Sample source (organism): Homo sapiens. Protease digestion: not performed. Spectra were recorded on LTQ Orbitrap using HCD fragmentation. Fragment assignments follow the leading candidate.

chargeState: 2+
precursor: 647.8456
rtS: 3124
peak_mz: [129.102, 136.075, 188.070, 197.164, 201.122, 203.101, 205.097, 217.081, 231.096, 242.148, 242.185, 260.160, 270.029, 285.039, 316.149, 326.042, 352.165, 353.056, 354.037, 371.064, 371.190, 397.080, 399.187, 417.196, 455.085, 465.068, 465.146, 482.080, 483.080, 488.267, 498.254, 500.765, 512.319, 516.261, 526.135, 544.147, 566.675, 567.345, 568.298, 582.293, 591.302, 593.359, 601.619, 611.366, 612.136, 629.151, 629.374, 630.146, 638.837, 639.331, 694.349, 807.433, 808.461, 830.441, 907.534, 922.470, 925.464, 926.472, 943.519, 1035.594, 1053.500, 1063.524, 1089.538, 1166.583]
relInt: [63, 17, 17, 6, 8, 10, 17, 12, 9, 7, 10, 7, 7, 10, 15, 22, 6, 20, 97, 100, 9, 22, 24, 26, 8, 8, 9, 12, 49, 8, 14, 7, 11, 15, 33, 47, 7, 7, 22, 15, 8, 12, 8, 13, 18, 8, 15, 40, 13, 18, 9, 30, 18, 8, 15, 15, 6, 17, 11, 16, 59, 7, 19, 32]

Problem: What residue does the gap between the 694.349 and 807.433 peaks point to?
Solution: For a gap of 113.084, the match is leucine or isoleucine (L/I), with residue mass 113.084.

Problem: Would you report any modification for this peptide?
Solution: No, nothing to report.

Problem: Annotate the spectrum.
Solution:
694.349,y5
807.433,y6 +L
1053.500,y8 +MD
1166.583,y9 +L
242.185,b2 +KL
500.765,b8^2
582.293,b9^2 +Y
638.837,parent-18^2
639.331,parent-17^2
136.075,immonium Y

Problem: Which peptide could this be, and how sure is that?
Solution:
* KLMDLRNEYL - 98%